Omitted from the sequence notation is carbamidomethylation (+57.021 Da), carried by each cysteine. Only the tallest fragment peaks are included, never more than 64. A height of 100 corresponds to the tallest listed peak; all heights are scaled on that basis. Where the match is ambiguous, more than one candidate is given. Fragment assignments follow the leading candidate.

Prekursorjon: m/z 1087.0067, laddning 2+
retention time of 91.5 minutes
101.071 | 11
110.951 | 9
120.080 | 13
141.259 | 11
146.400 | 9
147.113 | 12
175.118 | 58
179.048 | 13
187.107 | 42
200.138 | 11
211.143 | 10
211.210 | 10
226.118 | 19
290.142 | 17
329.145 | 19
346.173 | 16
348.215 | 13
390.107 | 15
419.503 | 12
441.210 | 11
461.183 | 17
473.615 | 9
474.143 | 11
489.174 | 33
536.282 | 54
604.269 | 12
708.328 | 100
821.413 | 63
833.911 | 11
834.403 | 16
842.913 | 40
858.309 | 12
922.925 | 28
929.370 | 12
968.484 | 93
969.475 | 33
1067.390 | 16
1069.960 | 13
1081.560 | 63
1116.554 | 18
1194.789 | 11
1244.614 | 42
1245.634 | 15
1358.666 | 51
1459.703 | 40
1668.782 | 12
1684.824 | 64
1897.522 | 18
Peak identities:
ion	m/z
y1	175.118
y2	290.142
y4	536.282
y6	708.328
y7	821.413
y8	968.484
y9	1081.560
y10	1244.614
y11	1358.666
y12	1459.703
y14	1684.824
y14 2+	842.913
y15 2+	922.925
b4	329.145
b5	489.174
b9	929.370
y14-H2O 2+	833.911
y14-NH3 2+	834.403
internal PQ	226.118
internal GGDC	390.107
internal PQTN	441.210
internal PQTNY	604.269
immonium Q	101.071
immonium F	120.080
Proposed sequence: VGGDCPQTNYLFLGDFVDR (confidence 0.99)
Chemical formula: C96H141N25O31S
Calculated mass: 2171.9946 Da
Matched intensity: 72%
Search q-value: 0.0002
Protein's organism: Marchantia polymorpha
Observed mass: 2171.999 Da
Order not fixed by the main ion series: V1-D4, P6-Q7, G14-D15, F16-V17

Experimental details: The origin of the sample is Marchantia polymorpha. Conditions of this sample: run type: fraction series; material: thallus with rhizoids; pooled conditions: Tak-1, Tak-2, Mpfer-1, Mpmri-1; extract: strong cation exchange fractionation; fraction: SCX fraction 6. Enzyme used for proteolysis: trypsin. Precursors were fragmented using HCD; instrument: Q Exactive Plus.